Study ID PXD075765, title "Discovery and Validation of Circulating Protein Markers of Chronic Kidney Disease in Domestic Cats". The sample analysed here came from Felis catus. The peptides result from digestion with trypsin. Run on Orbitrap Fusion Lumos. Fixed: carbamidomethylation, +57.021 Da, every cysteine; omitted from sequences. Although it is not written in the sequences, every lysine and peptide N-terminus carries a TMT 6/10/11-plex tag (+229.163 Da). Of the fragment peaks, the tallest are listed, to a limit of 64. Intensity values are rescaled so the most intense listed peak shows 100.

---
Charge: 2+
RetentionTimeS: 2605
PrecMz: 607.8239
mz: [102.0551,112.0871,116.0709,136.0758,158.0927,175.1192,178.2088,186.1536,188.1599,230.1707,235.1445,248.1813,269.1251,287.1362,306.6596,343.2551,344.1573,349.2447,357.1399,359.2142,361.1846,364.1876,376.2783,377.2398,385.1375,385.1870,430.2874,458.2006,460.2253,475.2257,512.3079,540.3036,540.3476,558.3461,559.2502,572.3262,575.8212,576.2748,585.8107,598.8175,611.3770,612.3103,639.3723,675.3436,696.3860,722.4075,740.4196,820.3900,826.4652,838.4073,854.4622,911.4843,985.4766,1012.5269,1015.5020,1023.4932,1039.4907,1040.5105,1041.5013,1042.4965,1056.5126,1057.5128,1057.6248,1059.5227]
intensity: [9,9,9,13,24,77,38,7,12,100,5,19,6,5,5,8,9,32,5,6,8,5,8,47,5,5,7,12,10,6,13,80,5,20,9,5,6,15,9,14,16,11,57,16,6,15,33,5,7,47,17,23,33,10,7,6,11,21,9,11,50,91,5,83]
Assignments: 175.1192 (y1 +R) | 361.1846 (y3 +GE) | 475.2257 (y4 +N) | 576.2748 (y5 +T) | 675.3436 (y6 +V) | 838.4073 (y7 +Y) | 377.2398 (b1 +F) | 540.3036 (b2 +Y) | 639.3723 (b3 +V) | 740.4196 (b4 +T) | 854.4622 (b5 +N) | 911.4843 (b6 +G) | 158.0927 (y1-17) | 287.1362 (y2-17) | 344.1573 (y3-17) | 458.2006 (y4-17) | 559.2502 (y5-17) | 820.3900 (y7-18) | 722.4075 (b4-18) | 1023.4932 (b7-17) | 349.2447 (a1) | 512.3079 (a2) | 611.3770 (a3) | 826.4652 (a5) | 598.8175 (p-18^2) | 364.1876 (internal-YVT) | 102.0551 (Imm-E) | 112.0871 (Imm-R-17) | 136.0758 (Imm-Y) | 230.1707 (cleaved tag)
ID: FYVTNGER
How sure: very high, 99%
Molecular formula: C52[13C]4H84N13[15N]O16
Calculated mass: 1213.6294 Da
Bond coverage: 7 of 7
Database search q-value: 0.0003
From protein: C-type lectin domain-containing protein (MBL2, A0ABI7Z8N3)
Protein's organism: Felis catus